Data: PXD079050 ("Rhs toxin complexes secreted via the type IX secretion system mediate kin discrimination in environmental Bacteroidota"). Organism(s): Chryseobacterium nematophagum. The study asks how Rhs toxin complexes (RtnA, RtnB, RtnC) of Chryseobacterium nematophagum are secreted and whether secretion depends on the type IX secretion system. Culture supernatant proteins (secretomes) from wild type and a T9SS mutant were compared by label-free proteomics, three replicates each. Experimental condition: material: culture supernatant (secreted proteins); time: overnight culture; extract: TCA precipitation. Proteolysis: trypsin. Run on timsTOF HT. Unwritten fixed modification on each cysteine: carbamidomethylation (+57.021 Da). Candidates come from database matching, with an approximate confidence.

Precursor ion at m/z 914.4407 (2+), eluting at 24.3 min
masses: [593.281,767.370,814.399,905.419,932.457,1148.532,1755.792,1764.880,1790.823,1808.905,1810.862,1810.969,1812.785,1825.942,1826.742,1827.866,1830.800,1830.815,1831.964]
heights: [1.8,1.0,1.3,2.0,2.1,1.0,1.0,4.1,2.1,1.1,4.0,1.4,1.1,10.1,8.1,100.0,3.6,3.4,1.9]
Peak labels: 593.281 y5, 932.457 y8, 1148.532 y10, 814.399 y14^2, 767.370 b7, 905.419 precursor-H2O^2, 1827.866 precursor
Potential peptides: {"AELQTHSEPQ(+0.98)ITTDEK": "probable"}
Modified residues: deamidation on Q10 | Theoretical neutral mass: 1826.8534 Da | Precursor mass error: +7.4 ppm | Intensity explained: 72% | Backbone bonds with an ion: 5 of 15 | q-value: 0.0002 | Protein's organism: Chryseobacterium nematophagum